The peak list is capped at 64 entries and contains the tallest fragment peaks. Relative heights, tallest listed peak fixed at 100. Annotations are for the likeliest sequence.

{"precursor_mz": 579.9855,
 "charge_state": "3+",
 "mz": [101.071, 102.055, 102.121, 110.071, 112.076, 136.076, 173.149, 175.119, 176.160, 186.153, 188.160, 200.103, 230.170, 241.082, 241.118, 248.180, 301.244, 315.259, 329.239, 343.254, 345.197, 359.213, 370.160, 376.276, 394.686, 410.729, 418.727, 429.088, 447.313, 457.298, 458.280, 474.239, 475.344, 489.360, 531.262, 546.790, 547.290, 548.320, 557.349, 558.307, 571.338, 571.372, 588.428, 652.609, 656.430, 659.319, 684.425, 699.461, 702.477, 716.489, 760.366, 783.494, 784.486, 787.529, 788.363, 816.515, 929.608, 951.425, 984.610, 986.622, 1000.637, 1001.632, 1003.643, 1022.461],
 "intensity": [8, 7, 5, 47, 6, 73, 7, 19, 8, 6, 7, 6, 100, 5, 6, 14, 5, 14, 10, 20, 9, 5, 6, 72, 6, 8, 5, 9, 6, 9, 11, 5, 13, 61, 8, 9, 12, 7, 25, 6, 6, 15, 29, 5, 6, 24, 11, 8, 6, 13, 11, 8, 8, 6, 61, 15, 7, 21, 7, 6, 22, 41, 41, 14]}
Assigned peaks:
ion	m/z
y1 +K[TMT6plex]	376.276
y2 +I	489.360
y3 +V	588.428
y4 +Q	716.489
y5 +A	787.529
b1 +[TMT6plex]-E	359.213
b2 +D	474.239
b3 +G	531.262
b4 +Q	659.319
b5 +E	788.363
b6 +Y	951.425
b7 +A	1022.461
y4-17	699.461
a5	760.366
Q immonium	101.071
E immonium	102.055
Y immonium	136.076
tag ion	230.170
Candidate sequences:
- [TMT6plex]-EDGQEYAQVIK[TMT6plex], probability 99%
Chemical formula: C71[13C]8H126N16[15N]2O25
Error: -0.2 ppm
Precursor neutral mass: 1736.935 Da
Order taken from the database: none

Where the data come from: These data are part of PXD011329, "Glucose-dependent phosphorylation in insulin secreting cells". Sample from Rattus norvegicus. Recorded for this sample: strain: INS-1E; material: cell lysate; medium: Krebs-Ringer bicarbonate HEPES buffer; multiplexed conditions: high glucose 16.7 mM and low glucose 2.5 mM at 5, 30 and 60 min. Digestion was done with trypsin. Instrument = LTQ Orbitrap Elite.